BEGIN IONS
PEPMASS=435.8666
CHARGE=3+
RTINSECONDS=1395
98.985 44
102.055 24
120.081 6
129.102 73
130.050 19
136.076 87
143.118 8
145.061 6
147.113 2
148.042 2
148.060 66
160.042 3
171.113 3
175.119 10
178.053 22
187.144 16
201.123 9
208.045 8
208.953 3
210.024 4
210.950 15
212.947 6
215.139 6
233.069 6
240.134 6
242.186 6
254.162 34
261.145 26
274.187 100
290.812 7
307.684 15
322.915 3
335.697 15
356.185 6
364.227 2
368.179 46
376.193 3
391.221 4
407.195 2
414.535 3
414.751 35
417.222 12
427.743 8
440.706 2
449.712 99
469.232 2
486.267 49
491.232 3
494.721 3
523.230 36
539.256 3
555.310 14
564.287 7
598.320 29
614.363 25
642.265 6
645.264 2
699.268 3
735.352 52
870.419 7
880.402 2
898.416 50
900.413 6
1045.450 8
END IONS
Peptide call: RPHETGGYM(ox)LE, very strong, 99%
Error: -3.0 ppm | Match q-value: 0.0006 | Protein match: Fibronectin (FN1, P02751) | Taxon: Homo sapiens | Cleavage: one end was not made by the enzyme | Residues the ladder does not order: R1-P2, E4-G7
What each peak is: {"102.055": "imm. E", "130.050": "y1-H2O", "136.076": "imm. Y", "148.060": "y1", "254.162": "b2", "261.145": "y2", "368.179": "b7^2", "391.221": "b3", "414.535": "parent-CH4SO^3", "440.706": "b8-H2O^2", "449.712": "b8^2", "523.230": "b9^2", "735.352": "b7", "870.419": "a8", "880.402": "b8-H2O", "898.416": "b8", "1045.450": "b9"}

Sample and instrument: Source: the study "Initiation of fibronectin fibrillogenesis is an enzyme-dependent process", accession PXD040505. The biological material was derived from Homo sapiens. The protein sample was treated with trypsin for digestion. The peptide ions were fragmented by HCD.